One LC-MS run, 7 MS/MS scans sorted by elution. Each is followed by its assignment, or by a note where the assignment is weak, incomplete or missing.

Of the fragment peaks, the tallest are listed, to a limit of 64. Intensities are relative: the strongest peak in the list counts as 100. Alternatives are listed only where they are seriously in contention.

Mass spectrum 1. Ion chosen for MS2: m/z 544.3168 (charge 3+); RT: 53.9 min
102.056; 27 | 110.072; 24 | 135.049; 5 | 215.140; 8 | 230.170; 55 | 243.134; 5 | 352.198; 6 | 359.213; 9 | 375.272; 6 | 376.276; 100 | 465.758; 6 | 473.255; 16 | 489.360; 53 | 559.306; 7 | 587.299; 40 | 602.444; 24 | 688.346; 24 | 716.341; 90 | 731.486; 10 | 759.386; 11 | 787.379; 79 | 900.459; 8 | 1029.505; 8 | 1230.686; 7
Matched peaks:
- 376.276: y1 +K[TMT6plex]
- 489.360: y2 +L
- 602.444: y3 +L
- 731.486: y4 +E
- 359.213: b1 +[TMT6plex]-E
- 473.255: b2 +N
- 587.299: b3 +N
- 716.341: b4 +E
- 787.379: b5 +A
- 900.459: b6 +L
- 1029.505: b7 +E
- 559.306: a3
- 688.346: a4
- 759.386: a5
- 215.140: internal-LE-CO
- 243.134: internal-LE
- 102.056: imm. E
- 230.170: whole tag
Assignment: [TMT6plex]-ENNEALELLK[TMT6plex]
Reliability: 0.99
Could also be: n/a
Chemical formula: C66[13C]8H125N15[15N]2O23
Monoisotopic mass: 1629.9343 Da
Stretches of unproven order: none

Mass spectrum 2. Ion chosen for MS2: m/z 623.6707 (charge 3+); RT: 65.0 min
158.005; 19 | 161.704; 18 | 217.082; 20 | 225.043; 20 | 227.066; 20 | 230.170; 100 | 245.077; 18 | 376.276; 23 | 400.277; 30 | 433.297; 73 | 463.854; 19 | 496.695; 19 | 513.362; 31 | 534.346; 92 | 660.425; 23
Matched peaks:
- 376.276: y1 +K[TMT6plex]
- 433.297: y2 +G
- 534.346: y3 +T
- 400.277: b2 +[TMT6plex]-IG
- 513.362: b3 +I
- 660.425: b4 +F
- 217.082: internal-SE
- 227.066: internal-ED-H2O
- 245.077: internal-ED
- 230.170: whole tag
Assignment: [TMT6plex]-IGIFSEDEDVTGK[TMT6plex] picked at isotope +1
Reliability: 0.99
Could also be: n/a
Chemical formula: C77[13C]8H136N16[15N]2O28
Monoisotopic mass: 1866.9981 Da
Stretches of unproven order: I1-G2, S5-V10

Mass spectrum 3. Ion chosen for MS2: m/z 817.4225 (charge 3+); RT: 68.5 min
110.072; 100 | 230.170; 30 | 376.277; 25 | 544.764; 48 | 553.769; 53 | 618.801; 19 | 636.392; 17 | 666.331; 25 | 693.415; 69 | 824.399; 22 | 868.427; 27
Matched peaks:
- 376.277: y1 +K[TMT6plex]
- 636.392: y3 +PY
- 693.415: y4 +G
- 666.331: b4
- 868.427: b6 +TT
- 553.769: b8++ +HT
- 544.764: b8-H2O++
- 110.072: imm. H
- 230.170: whole tag
Assignment: [TMT6plex]-TYGDTTHTFVEYLGPYK[TMT6plex]
Reliability: 0.90
Could also be: n/a
Chemical formula: C109[13C]8H170N22[15N]2O33
Monoisotopic mass: 2449.2571 Da
Stretches of unproven order: T1-D4, H7-T8, F9-L13, P15-Y16

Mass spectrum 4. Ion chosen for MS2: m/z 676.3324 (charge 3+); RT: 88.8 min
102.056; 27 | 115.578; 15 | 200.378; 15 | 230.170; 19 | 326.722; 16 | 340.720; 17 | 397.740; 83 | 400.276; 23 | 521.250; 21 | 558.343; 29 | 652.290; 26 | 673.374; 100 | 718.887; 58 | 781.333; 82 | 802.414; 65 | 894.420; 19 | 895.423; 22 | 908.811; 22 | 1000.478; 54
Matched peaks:
- 521.250: y4
- 652.290: y5 +M
- 781.333: y6 +E
- 894.420: y7 +I
- 400.276: b2 +[TMT6plex]-GL
- 558.343: b4 +GT
- 673.374: b5 +D
- 802.414: b6 +E
- 1000.478: b8-H2O
- 102.056: imm. E
- 230.170: whole tag
- 895.423: y7 13C
Assignment: [TMT6plex]-GLGTDEESLIEMVC[Carbamidomethyl]SR picked at isotope +2
Reliability: 0.99
Could also be: n/a
Chemical formula: C80[13C]4H142N21[15N]O31S2
Monoisotopic mass: 2023.9757 Da
Stretches of unproven order: G1-L2, G3-T4, E7-L9, V13-R16

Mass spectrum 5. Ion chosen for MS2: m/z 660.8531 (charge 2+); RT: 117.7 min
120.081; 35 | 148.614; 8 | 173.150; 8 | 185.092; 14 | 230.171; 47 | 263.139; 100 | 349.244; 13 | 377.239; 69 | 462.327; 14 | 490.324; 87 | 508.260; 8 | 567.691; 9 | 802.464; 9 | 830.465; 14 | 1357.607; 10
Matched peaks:
- 263.139: y2 +PF
- 377.239: b1 +[TMT6plex]-F
- 490.324: b2 +L
- 349.244: a1
- 462.327: a2
- 120.081: imm. F
- 230.171: whole tag
Assignment: [TMT6plex]-FLIGPDGEPF
Reliability: 0.55
Could also be: n/a

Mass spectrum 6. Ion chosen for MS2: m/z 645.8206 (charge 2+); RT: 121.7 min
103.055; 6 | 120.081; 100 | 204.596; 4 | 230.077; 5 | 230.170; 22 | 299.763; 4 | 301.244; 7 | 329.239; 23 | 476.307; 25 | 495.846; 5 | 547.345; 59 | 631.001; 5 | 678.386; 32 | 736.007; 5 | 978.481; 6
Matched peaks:
- 329.239: b1 +[TMT6plex]-V
- 476.307: b2 +F
- 547.345: b3 +A
- 678.386: b4 +M
- 978.481: b7 +AND
- 301.244: a1
- 230.077: internal-ND
- 120.081: imm. F
- 230.170: whole tag
Assignment: [TMT6plex]-VFAMANDFF
Reliability: 0.99
Could also be: n/a
Chemical formula: C59[13C]4H88N11[15N]O15S
Monoisotopic mass: 1289.6317 Da
Stretches of unproven order: A5-D7

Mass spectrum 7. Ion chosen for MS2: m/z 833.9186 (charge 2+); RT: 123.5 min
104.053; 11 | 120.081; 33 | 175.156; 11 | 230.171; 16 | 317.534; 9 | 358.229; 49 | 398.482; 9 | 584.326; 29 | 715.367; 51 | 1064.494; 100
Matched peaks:
- 358.229: b1 +[TMT6plex]-Q
- 584.326: b3 +PE
- 715.367: b4 +M
- 1064.494: b7 +FSD
- 104.053: imm. M
- 120.081: imm. F
- 230.171: whole tag
Assignment: [TMT6plex]-QPEMFSDIINML
Reliability: 0.85
Could also be: n/a
Chemical formula: C71[13C]4H120N15[15N]O22S2
Monoisotopic mass: 1665.8309 Da
Stretches of unproven order: P2-E3, F5-D7, I8-L12

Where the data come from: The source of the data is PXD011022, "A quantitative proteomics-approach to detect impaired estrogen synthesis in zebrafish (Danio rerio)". The sample comes from Danio rerio. Tissue homogenized in urea/thiourea/CHAPS/TEAB; TCEP reduction, iodoacetamide alkylation, overnight trypsin digestion; TMT-6plex labelling and pooling; nanoLC gradient 5–95% acetonitrile, data-dependent acquisition on Q Exactive. The sample: material: liver; time: 21 days exposure. Cleavage enzyme: trypsin. Measurements were performed with Q Exactive as the instrument.